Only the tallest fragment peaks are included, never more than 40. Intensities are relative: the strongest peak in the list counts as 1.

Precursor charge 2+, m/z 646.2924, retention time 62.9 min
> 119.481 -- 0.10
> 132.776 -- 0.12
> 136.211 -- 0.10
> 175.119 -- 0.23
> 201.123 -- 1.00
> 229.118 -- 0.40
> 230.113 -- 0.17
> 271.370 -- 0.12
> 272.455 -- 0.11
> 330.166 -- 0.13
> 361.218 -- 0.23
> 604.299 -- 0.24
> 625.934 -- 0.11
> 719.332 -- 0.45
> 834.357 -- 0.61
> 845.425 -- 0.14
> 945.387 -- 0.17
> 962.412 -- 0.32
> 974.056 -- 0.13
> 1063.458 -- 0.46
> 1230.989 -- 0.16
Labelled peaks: 175.119 [y1 +R] | 361.218 [y3 +SV] | 604.299 [y5 +QD] | 719.332 [y6 +D] | 834.357 [y7 +D] | 962.412 [y8 +Q] | 1063.458 [y9 +T] | 229.118 [b2 +DL] | 330.166 [b3 +T] | 945.387 [y8-NH3] | 201.123 [a2] | 230.113 [int TQ]
Putative peptide: DLTQDDQDSVR [0.99]
Mods: none
Formula: C50H82N16O24
Calculated monoisotopic mass: 1290.5688 Da
Mass error: +1.1 ppm
Intensity explained: 80%
Bonds covered: 7 of 10
Observed mass: 1290.570 Da
Residues the ladder does not order: D1-L2, Q7-D8, S9-V10

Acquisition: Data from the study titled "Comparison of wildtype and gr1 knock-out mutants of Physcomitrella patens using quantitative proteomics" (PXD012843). The sample was sourced from Physcomitrium patens. Experimental condition: material: protonema; treatment: high light; time: 1 h; mixed genotypes: wild type background (plastid roGFP2 sensor line) and gr1 knockout. Digest: trypsin. Measured on Q Exactive (HCD).